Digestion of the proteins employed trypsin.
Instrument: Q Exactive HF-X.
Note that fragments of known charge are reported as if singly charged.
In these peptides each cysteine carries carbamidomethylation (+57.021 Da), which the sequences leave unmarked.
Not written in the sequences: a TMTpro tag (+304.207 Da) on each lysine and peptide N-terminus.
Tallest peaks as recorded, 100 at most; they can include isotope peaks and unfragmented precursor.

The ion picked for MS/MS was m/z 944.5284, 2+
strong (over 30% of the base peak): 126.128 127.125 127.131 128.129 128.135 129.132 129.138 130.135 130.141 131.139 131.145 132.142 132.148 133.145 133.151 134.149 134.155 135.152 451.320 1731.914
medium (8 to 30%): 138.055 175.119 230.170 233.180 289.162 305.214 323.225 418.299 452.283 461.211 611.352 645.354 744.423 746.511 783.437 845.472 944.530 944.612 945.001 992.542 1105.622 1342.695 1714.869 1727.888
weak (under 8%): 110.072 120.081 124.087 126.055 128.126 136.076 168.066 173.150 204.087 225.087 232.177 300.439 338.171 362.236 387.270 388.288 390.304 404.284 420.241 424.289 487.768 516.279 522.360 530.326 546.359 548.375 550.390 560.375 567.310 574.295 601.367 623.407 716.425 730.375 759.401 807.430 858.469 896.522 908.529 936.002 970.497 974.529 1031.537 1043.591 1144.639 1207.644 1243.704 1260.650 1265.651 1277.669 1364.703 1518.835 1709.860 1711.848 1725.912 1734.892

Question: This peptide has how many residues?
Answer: 12 residues in total.

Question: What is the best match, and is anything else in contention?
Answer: {"PGADVTFICTAK": "near certain"}

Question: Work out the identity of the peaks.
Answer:
imm(F)	120.08
reporter	126.13
reporter	127.13
reporter	127.13
reporter	128.13
reporter	128.13
reporter	128.14
reporter	129.13
reporter	129.14
reporter	130.14
reporter	130.14
reporter	131.14
reporter	131.15
reporter	132.14
reporter	132.15
reporter	133.15
reporter	133.15
reporter	134.15
reporter	134.16
reporter	135.15
intact tag	305.21
y1	451.32
y2	522.36
b3	530.33
y3	623.41
b4	645.35
a5	716.43
b5	744.42
y4	783.44
b6	845.47
y5	896.52
p^2+	944.53
b7-18	974.53
b7	992.54
y6	1043.59
b8	1105.62
y7	1144.64
y8	1243.70
b9	1265.65

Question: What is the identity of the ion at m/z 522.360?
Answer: The peak at m/z 522.360 comes from y2, that is, the last 2 residues (AK), charge 1+.

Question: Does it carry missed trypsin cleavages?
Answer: None were missed.